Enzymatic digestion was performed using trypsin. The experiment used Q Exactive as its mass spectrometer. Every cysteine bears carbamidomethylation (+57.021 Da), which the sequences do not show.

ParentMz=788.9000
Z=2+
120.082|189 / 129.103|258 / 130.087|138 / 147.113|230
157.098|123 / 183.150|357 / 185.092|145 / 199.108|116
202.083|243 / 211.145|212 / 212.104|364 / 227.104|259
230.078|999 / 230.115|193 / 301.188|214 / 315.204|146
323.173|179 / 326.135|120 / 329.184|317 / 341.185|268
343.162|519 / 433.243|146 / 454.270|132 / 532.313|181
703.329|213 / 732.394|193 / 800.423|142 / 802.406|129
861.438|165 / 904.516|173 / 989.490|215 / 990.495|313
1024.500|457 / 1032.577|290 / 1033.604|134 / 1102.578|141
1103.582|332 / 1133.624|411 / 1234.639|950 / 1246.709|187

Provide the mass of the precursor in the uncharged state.
Subtract 1.00728 from the m/z and multiply the result by 2: 1575.785 Da.

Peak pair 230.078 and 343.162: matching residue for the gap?
Observed 113.084, residue mass 113.084, matched to leucine or isoleucine (L/I).

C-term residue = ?
K, lysine.

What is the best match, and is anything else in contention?
NDIPIYEAEVGSAAK [firm, 99%]

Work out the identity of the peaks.
* 147.113 = y1
* 433.243 = y5
* 532.313 = y6
* 732.394 = y8
* 861.438 = y9
* 1024.500 = y10
* 1234.639 = y12
* 230.078 = b2
* 343.162 = b3
* 129.103 = y1-H2O
* 130.087 = y1-NH3
* 326.135 = b3-NH3
* 202.083 = a2
* 157.098 = internal VG
* 183.150 = internal IP-CO
* 211.145 = internal IP
* 212.104 = internal SAA-H2O
* 230.115 = internal SAA
* 703.329 = internal PIYEAE

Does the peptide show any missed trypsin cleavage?
Missed sites: 0.

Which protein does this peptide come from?
(thale cress) hypothetical protein (AN1_LOCUS7097, A0A654ESB3), residues 13 to 27 (other genes whose proteins hold it: 2).

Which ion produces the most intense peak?
At m/z 230.078 the ion is b2, which denotes the first 2 residues (ND), charge 1+.